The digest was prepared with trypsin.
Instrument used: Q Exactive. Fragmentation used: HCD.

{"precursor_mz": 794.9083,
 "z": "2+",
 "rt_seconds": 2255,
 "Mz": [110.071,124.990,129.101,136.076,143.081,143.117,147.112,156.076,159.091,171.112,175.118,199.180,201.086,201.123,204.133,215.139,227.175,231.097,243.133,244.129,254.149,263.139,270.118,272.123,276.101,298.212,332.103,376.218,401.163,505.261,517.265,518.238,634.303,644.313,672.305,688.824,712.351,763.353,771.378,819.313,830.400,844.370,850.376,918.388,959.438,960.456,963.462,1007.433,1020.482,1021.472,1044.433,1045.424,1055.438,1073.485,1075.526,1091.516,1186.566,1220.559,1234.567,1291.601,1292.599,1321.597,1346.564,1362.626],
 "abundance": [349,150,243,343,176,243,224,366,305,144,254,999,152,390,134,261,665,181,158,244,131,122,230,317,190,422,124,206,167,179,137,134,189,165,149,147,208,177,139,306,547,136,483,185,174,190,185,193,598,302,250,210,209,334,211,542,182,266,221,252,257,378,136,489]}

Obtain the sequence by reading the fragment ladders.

The precursor at m/z 794.9083, charge 2+, has a neutral mass of 1587.802 Da.

y ions: C-terminus first, starting mass water plus a proton (19.018):
y1 147.112: +128.094 = K
y3 376.218: +229.106 = a gap that could be Q + T
y4 505.261: +129.043 = E
y5 634.303: +129.042 = E
y6 763.353: +129.050 = E
y7 850.376: +87.023 = S
y8 963.462: +113.086 = L/I
y9 1020.482: +57.020 = G
y10 1091.516: +71.034 = A
y11 1220.559: +129.043 = E
y12 1291.601: +71.042 = A
y13 1362.626: +71.025 = A
Gap from the last y ion to MH+: 226.18 = possibly L/I + L/I

b series from the N-terminal end, starting value H+ (1.007):
b2 227.175: +226.168 = possibly L/I + L/I
b3 298.212: +71.037 = A

Reading, N- to C-terminus: (226.168 Da)AAEAGLSEEE(229.106 Da)K (unresolved stretches are given as masses). Any L could be I.

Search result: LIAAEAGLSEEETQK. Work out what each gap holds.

- LI: calculated 226.168, observed 226.168
- TQ: calculated 229.106, observed 229.106
Whole peptide: calculated 1587.799 Da, measured 1587.802.

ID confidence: almost certain, 99%
Peak annotations: 129.10: y1-H2O+ | 147.11: y1+ | 199.18: a2+ | 227.18: b2+ | 272.12: internal AAE | 298.21: b3+ | 376.22: y3+ | 505.26: y4+ | 634.30: y5+ | 763.35: y6+ | 850.38: y7+ | 963.46: y8+ | 1020.48: y9+ | 1091.52: y10+ | 1220.56: y11+ | 1291.60: y12+ | 1292.60: y12+ M+1 | 1362.63: y13+